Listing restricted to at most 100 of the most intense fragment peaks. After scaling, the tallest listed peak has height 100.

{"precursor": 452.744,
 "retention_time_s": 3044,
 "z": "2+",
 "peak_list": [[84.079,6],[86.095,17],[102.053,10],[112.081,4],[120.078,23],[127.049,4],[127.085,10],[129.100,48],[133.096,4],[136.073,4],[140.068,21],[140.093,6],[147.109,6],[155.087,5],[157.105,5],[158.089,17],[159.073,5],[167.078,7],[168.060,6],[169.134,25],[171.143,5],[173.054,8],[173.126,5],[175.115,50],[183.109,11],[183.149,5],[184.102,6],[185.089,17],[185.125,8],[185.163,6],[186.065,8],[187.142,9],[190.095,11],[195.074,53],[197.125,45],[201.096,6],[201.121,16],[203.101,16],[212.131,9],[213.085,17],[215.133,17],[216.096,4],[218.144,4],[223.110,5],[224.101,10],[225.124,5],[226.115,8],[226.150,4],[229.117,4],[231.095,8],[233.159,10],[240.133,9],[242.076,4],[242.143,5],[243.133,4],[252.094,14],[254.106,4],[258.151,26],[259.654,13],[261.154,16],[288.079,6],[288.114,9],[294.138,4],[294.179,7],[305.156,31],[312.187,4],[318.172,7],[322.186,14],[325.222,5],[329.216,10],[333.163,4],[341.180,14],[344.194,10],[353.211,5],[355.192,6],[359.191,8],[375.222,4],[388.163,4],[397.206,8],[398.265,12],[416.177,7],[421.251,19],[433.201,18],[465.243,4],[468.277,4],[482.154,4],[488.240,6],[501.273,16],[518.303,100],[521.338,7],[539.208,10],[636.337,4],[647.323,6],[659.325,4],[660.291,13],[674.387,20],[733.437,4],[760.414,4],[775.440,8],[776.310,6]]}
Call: ETGVPVFR (almost certain)
Modified residues: none; Formula: C41H65N11O12; Monoisotopic mass: 903.4814 Da; Intensity explained: 34%; Cleavages seen: 7 of 7; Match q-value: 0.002; Measured neutral mass: 903.473 Da
Annotation:
  102.053 a1
  120.078 immonium F
  157.105 y1-H2O
  158.089 y1-NH3
  175.115 y1
  203.101 a2
  213.085 b2-H2O
  231.095 b2
  259.654 y4(2+)
  288.114 b3
  305.156 y2-NH3
  322.186 y2
  344.194 internal-PVF
  353.211 internal-GVPV
  355.192 internal-TGVP
  421.251 y3
  501.273 y4-NH3
  518.303 y4
  674.387 y6
  775.440 y7

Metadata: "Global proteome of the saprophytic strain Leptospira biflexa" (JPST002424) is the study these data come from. Experimental condition: organism: Leptospira biflexa; strain: serovar Patoc strain Patoc 1 (Paris); fraction: gel section 5. The digesting enzyme was trypsin. MS/MS acquired on Q Exactive.